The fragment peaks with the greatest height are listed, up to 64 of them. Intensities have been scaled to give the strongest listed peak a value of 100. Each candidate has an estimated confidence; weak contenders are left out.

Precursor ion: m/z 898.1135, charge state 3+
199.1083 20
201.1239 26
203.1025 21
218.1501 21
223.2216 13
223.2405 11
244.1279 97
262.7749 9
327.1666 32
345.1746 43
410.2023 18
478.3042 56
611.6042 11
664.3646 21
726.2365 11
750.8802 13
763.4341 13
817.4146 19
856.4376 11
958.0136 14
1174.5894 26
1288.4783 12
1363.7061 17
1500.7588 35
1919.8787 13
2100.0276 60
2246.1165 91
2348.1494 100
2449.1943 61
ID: SGVTTFDAWQVHDDLEKVADFLAK [good]
PTMs: none; Formula: C122H182N30O39; Matched intensity: 72%; Cleavages seen: 9 of 23; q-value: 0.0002; Source protein: Putative agmatinase (NVIE_016870, A0A060HS16); Position in protein: 163-186; Species: Nitrososphaera viennensis; Residues the ladder does not order: S1-V3, T5-V11, D13-K17, F21-L22, A23-K24
Labelled peaks: 218.1501 is y2+ | 478.3042 is y4+ | 664.3646 is y6+ | 763.4341 is y7+ | 1363.7061 is y12+ | 1500.7588 is y13+ | 750.8802 is y13++ | 2348.1494 is y20+ | 1174.5894 is y20++ | 2449.1943 is y21+ | 244.1279 is b3+ | 345.1746 is b4+ | 2100.0276 is b19+ | 201.1239 is y2-NH3+ | 327.1666 is b4-H2O+ | 203.1025 is internal TT

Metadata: The sample originates from Nitrososphaera viennensis EN76. Sample conditions: strain: EN76; material: cells; treatment: copper limitation (TETA chelator); time: 13 days; extract: TRIzol protein extract. The proteins had been digested by trypsin. MS used: Q Exactive Plus. Note that fragments of known charge are reported as if singly charged.